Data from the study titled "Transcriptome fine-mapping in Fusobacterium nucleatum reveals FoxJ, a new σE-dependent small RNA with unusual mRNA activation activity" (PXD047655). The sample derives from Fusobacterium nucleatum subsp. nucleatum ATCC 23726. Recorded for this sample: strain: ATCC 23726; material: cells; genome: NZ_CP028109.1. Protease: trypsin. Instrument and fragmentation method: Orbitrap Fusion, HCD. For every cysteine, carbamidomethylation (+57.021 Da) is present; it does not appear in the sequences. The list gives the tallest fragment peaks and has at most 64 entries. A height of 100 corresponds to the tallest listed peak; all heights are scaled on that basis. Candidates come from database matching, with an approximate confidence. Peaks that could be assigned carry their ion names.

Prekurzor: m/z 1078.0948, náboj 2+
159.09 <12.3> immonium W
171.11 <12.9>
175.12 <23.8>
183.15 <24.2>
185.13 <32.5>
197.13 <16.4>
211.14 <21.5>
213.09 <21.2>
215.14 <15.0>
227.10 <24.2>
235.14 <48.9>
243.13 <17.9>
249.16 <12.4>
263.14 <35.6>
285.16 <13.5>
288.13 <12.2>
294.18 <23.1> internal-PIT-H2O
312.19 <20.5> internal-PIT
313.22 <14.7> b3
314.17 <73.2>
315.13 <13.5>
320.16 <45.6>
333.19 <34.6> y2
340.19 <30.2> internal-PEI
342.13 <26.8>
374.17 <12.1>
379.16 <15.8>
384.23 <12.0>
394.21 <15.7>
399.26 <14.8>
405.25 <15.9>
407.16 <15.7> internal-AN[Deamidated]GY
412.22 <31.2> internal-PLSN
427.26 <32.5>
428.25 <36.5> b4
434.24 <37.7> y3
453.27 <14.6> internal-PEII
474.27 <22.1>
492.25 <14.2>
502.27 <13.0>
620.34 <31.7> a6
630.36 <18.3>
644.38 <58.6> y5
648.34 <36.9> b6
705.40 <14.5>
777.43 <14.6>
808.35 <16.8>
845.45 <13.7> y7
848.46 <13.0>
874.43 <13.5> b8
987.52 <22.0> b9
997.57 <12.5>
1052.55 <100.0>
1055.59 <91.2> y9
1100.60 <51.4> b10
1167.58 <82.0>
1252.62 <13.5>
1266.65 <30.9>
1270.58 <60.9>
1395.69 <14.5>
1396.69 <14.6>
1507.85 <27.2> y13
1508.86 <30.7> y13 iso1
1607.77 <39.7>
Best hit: KLAN[Deamidated]GYPEIIPLSNPITWK 0.98
Theoretical neutral mass: 2154.1725 Da | Explained intensity: 37% | Bonds covered: 10 of 18 | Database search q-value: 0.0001 | Species: Fusobacterium nucleatum | Neutral mass: 2154.175 Da